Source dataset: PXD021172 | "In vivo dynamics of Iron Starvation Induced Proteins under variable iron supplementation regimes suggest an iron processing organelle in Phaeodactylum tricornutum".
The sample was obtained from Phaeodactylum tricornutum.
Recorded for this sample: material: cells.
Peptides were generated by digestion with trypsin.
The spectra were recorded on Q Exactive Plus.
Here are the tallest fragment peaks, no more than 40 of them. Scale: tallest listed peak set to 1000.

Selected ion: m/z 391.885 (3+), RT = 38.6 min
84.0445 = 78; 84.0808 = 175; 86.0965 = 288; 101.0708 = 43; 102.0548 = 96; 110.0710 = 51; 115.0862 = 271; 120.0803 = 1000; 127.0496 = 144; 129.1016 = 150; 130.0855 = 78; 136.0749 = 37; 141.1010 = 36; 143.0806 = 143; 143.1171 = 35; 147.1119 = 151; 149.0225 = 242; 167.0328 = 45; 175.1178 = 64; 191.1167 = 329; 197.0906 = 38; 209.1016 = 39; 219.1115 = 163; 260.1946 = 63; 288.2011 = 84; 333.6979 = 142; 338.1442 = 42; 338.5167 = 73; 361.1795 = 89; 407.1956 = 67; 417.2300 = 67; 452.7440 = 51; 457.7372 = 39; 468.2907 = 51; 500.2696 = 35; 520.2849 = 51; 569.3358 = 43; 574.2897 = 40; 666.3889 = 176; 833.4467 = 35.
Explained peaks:
y1 147.1119
y2 260.1946
y4 468.2907
y5 569.3358
y6 666.3889
y6(2+) 333.6979
b2 143.0806
y1-H2O 129.1016
y1-NH3 130.0855
a2 115.0862
internal AF-CO 191.1167
internal HA 209.1016
internal AF 219.1115
internal PTHAL 520.2849
Imm-K-NH3 84.0808
Imm-L/I 86.0965
Imm-H 110.0710
Imm-F 120.0803
Possible peptides:
  AAFAFPTHALK (prob. 0.99)
Modified residues: none; Theoretical neutral mass: 1172.6342 Da; Backbone bonds with an ion: 6 of 10; From protein: Uncharacterized protein (PHATRDRAFT_31367, B7GEN5); Organism: Phaeodactylum tricornutum; Neutral mass: 1172.633 Da; Stretches of unproven order: F3-F5, H8-A9